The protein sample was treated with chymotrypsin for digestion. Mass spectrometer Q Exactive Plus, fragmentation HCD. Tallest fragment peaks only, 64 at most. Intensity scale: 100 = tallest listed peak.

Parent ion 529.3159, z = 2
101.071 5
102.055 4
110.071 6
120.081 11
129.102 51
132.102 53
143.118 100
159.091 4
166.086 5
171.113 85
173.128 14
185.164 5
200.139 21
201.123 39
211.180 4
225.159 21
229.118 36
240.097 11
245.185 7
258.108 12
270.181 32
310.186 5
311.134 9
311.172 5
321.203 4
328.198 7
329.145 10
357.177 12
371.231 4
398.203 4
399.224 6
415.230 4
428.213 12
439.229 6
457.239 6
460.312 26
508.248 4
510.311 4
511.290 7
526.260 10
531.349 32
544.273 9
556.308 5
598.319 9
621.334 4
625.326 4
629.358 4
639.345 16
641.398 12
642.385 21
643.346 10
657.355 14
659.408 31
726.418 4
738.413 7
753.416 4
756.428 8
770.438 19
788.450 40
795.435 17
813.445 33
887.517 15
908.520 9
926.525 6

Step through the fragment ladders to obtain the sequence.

Precursor m/z 529.3159 at 2+ works out to 1056.617 Da neutral mass.

For the y series, read from the C-terminus and start from water plus a proton (19.018):
y1 132.102: +113.084 = L/I
y2 245.185: +113.083 = L/I
y4 460.312: +215.127 = a gap consistent with K + S
y5 531.349: +71.037 = A
y6 659.408: +128.059 = Q
y7 788.450: +129.042 = E
y8 887.517: +99.067 = V
Remainder from the last y ion to MH+: 170.11 = a gap consistent with A + V, or G + L/I

b ions read from the N-terminal end; the starting point is a proton (1.007):
b2 171.113: +170.106 = a gap consistent with A + V, or G + L/I
b3 270.181: +99.068 = V
b4 399.224: +129.043 = E
b6 598.319: +199.095 = a gap consistent with A + Q
b7 726.418: +128.099 = K
b8 813.445: +87.027 = S
b9 926.525: +113.080 = L/I
End of the b ladder to MH+ - H2O: 113.09 = L/I

These singly charged ions give only part of the sequence: {170.106}VEQAKSLL. Mass does not tell L from I, so L stands for either.

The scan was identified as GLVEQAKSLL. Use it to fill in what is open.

170.106 Da is GL, whose residues add up to 170.106.
The whole peptide comes to 1056.618 Da, against 1056.617 measured.

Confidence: 99%
Interpreted peaks:
Q immonium: 101.07
E immonium: 102.06
y1: 132.10
a2: 143.12
b2: 171.11
internal-SL-CO: 173.13
internal-AK: 200.14
internal-SL: 201.12
internal-VE: 229.12
internal-EQ-H2O: 240.10
y2: 245.19
internal-EQ: 258.11
b3: 270.18
internal-EQA-H2O: 311.13
y6-H2O(2+): 321.20
internal-QAK: 328.20
internal-EQA: 329.15
internal-VEQ: 357.18
a4: 371.23
b4: 399.22
internal-QAKS: 415.23
internal-VEQA: 428.21
internal-EQAK: 457.24
y4: 460.31
y5: 531.35
b6: 598.32
y6-H2O: 641.40
y6-NH3: 642.39
y6: 659.41
b7: 726.42
y7-H2O: 770.44
y7: 788.45
b8-H2O: 795.44
b8: 813.45
y8: 887.52
b9-H2O: 908.52
b9: 926.53